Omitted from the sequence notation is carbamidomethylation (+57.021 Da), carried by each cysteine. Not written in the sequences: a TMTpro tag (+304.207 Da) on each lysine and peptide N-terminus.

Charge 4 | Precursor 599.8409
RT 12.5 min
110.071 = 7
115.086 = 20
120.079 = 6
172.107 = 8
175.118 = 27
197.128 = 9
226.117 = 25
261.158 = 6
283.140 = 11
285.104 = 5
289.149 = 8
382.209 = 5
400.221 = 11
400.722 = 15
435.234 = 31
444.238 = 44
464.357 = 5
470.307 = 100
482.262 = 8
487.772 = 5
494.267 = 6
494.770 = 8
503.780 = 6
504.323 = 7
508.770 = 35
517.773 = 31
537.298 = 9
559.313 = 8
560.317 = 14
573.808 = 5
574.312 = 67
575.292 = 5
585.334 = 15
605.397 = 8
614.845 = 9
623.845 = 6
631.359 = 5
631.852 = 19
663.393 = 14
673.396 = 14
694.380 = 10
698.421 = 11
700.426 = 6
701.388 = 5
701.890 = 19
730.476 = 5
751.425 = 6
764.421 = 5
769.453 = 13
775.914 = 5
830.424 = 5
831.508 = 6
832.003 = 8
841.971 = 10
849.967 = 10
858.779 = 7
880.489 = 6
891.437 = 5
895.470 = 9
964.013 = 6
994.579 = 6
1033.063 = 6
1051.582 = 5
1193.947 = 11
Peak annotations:
175.118,y1 +R
470.307,y4 +PVV
585.334,y5 +D
698.421,y6 +L
769.453,y7 +A
994.579,y9 +PQ
1051.582,y10 +G
663.393,b4
400.722,b5 2+ +H
444.238,b6 2+ +S
517.773,b7 2+ +F
574.312,b8 2+ +L
623.845,b9 2+ +V
701.890,b11 2+ +VG
849.967,b14 2+ +PQA
964.013,b16 2+ +LD
880.489,y8-NH3
435.234,b6-H2O 2+
508.770,b7-H2O 2+
614.845,b9-H2O 2+
197.128,PV internal
226.117,PQ internal
261.158,FL internal
283.140,GPQ internal
382.209,VGPQ internal
110.071,H immonium
120.079,F immonium
Matches:
- AVGMHSFLVVGPQALDPVVR (0.99)
Modifications: only the fixed ones; Elemental formula: C103[13C]7H179N27[15N]2O28S; Calculated monoisotopic mass: 2395.3371 Da; Precursor mass error: -1.1 ppm; Protein: Haloacid dehalogenase-like hydrolase domain-containing protein 3 (HDHD3, Q9BSH5); Protein positions: 203-222

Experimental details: The analysed material came from Homo sapiens. Sample conditions: run type: fraction series; material: spinal cord tissue; extract: high-pH reversed-phase peptide fraction; fraction: 28. The sample was digested using trypsin. Instrument: Orbitrap Astral, HCD.